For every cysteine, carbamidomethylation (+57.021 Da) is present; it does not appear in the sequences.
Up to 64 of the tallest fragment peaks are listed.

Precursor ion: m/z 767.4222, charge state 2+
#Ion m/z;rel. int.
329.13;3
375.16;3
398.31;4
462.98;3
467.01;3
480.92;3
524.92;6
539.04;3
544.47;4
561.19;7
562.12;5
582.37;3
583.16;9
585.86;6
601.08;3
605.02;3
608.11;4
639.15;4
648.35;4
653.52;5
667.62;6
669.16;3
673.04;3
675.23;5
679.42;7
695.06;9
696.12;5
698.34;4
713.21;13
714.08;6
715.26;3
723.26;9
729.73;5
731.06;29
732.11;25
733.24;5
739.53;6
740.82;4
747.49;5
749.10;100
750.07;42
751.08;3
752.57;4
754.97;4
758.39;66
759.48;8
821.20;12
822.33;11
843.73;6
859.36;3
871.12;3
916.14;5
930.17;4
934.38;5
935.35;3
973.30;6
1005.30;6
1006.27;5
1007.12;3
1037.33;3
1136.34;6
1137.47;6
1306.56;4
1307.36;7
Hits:
1. QVAVMAIFLGEDLK, probability 0.99
Formula: C70H116N16O20S
Mass error: +1.7 ppm
Intensity explained: 28%
Backbone bonds with an ion: 7 of 13
Protein match: Plant heme peroxidase family profile domain-containing protein (KP509_09G055900, A0A8T2U0F1)
Protein positions: 277-290
Organism: Ceratopteris richardii
Observed mass: 1532.830 Da
Residues whose order the peaks leave open: Q1-V2, A3-V4, F8-L9, G10-E11, D12-K14
Ions assigned:
375.16  y3
561.19  y5
583.16  b6-NH3
695.06  b7-H2O
713.21  b7
714.08  b7 isotope
758.39  p-H2O++
821.20  y7
934.38  y8
935.35  y8 isotope
973.30  b9
1005.30  y9
1136.34  y10
1306.56  y12

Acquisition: The sample was obtained from Ceratopteris richardii. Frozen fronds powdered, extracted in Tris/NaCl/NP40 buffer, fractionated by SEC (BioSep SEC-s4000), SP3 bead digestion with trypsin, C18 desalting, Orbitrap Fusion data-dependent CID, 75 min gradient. Experimental condition: run type: fraction series; material: frond extract; extract: native extract, size exclusion chromatography. The protein sample was treated with trypsin for digestion. The peptides were measured on Orbitrap Fusion. Fragment m/z values are accurate only to about 0.5.